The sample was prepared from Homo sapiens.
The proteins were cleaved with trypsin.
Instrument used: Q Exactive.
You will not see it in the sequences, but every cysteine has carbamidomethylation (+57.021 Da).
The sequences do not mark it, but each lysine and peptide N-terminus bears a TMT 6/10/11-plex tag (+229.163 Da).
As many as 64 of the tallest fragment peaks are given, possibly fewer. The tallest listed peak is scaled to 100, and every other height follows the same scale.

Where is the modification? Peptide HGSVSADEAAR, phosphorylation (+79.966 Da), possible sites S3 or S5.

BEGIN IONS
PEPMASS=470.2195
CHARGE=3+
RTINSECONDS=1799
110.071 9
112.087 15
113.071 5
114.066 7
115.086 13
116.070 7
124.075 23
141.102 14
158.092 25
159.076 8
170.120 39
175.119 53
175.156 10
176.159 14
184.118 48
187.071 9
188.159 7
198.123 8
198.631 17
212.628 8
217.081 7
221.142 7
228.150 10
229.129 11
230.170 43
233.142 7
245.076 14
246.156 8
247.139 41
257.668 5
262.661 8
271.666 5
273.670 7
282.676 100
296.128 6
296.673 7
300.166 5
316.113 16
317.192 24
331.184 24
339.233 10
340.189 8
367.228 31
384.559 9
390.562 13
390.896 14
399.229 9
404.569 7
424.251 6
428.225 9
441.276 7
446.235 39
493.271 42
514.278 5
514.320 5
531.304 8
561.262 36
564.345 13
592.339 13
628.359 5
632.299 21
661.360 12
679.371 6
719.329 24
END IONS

site: S3 | peptide: HGS(ph)VSADEAAR. A fit to b3²⁺ at 296.128 and y7 at 719.329 is obtained with S3 and not with S5.

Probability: 99%
Assignments:
- imm(H), 110.071
- imm(R-NH3), 112.087
- y1-NH3, 158.092
- SA internal, 159.076
- y1, 175.119
- b1²⁺, 184.118
- AD internal, 187.071
- b2²⁺, 212.628
- DE-CO internal, 217.081
- y2-NH3, 229.129
- tag ion, 230.170
- DE internal, 245.076
- y2, 246.156
- b3-H3PO4²⁺, 247.139
- b3²⁺, 296.128
- b4-H3PO4²⁺, 296.673
- y3-NH3, 300.166
- ADE internal, 316.113
- y3, 317.192
- a1, 339.233
- b5-H3PO4²⁺, 340.189
- b1, 367.228
- b2, 424.251
- y4-H2O, 428.225
- y4, 446.235
- b3-H3PO4, 493.271
- y5, 561.262
- b4-H3PO4, 592.339
- y6, 632.299
- b5-H3PO4, 679.371
- y7, 719.329